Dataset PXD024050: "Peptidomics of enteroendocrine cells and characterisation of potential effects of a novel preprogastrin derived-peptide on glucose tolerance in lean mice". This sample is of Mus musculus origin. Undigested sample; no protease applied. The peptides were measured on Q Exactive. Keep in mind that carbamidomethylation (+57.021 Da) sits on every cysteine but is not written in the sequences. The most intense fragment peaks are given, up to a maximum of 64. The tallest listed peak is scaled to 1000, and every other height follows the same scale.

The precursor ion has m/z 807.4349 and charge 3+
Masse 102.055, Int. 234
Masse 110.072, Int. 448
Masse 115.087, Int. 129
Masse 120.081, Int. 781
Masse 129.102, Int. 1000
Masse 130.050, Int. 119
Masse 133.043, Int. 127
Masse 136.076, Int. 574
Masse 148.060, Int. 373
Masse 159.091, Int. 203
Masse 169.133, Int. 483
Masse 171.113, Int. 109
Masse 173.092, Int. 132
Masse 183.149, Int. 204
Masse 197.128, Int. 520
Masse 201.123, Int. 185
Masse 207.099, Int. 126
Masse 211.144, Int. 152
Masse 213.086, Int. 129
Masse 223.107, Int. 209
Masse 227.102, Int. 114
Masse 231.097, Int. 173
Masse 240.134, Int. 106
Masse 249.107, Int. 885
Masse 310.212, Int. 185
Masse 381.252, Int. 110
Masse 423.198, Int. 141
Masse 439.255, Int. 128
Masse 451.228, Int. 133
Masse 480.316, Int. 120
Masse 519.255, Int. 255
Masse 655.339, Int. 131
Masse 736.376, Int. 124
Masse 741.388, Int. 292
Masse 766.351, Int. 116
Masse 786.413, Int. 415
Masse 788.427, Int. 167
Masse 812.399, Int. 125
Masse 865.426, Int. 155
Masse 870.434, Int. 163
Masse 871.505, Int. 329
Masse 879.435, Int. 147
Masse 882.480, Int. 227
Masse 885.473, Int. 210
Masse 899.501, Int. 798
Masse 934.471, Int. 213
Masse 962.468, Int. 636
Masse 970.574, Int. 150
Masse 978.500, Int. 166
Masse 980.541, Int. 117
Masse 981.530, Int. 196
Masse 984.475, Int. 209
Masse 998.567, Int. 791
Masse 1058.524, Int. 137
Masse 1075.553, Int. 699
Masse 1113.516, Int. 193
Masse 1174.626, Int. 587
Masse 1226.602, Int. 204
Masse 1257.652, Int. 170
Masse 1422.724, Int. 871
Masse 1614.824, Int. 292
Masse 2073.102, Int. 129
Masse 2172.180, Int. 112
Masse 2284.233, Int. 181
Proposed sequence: FEKNPLGLVPVLENSQGHLVTE, high
Modifications: none; Monoisotopic mass: 2419.2747 Da; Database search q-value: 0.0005; Organism: Mus musculus; Observed mass: 2419.283 Da
Matched peaks: 102.055: imm E; 110.072: imm H; 120.081: imm F; 130.050: y1-H2O; 148.060: y1; 169.133: int(VP-CO); 171.113: int(LG); 183.149: int(PL-CO); 197.128: int(VP); 201.123: int(VT); 211.144: int(PL); 231.097: y2-H2O; 249.107: y2; 310.212: int(LVP); 381.252: int(PLGL); 439.255: int(PVLE); 480.316: int(PLGLV); 519.255: b4; 655.339: y6; 786.413: b7; 870.434: y8; 871.505: a8; 882.480: b8-NH3; 899.501: b8; 970.574: a9; 981.530: b9-NH3; 984.475: y9; 998.567: b9; 1113.516: y10; 1226.602: y11; 1422.724: y13; 2073.102: b19; 2172.180: b20